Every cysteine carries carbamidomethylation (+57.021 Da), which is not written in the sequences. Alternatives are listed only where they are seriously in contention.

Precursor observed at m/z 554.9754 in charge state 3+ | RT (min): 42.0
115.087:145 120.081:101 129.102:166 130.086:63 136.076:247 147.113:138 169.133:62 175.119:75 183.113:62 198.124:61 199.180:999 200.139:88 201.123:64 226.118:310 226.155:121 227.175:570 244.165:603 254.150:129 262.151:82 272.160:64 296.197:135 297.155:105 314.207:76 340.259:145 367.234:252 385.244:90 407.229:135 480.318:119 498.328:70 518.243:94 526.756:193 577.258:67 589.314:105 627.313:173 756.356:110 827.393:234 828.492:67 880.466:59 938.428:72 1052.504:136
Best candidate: LILLSAPQAEGYYPK
Estimated probability: 99%
Not ruled out: none found
Molecular formula: C79H123N17O22
Calculated mass: 1661.9029 Da
Matched intensity: 80%
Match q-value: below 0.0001
Neutral mass: 1661.904 Da
Identified fragments:
ion	m/z
y1	147.11
y2	244.17
y3	407.23
y5	627.31
y6	756.36
y7	827.39
y9	1052.50
y9²⁺	526.76
b2	227.18
b3	340.26
y1-H2O	129.10
y1-NH3	130.09
y2-H2O	226.16
y8-NH3	938.43
y9-NH3²⁺	518.24
a2	199.18
int LS-H2O	183.11
int PQ-CO	198.12
int LS	201.12
int PQ	226.12
int LSA-H2O	254.15
int LSA	272.16
int LLS-H2O	296.20
int APQ	297.16
int LLS	314.21
int LLSA	385.24
Imm-Y	136.08

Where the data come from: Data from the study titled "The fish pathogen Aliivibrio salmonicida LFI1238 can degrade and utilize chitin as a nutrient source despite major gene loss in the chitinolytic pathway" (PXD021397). Organism(s): Aliivibrio salmonicida LFI1238. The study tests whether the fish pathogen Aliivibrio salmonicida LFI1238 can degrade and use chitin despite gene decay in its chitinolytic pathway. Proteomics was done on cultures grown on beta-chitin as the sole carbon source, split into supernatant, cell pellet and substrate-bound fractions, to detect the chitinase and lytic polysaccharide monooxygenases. Conditions of this sample: strain: LFI1238; medium: minimal medium with 1% beta-chitin as sole carbon source; time: mid-exponential phase. Enzyme used for proteolysis: trypsin. Instrument: Q Exactive; fragmentation: HCD.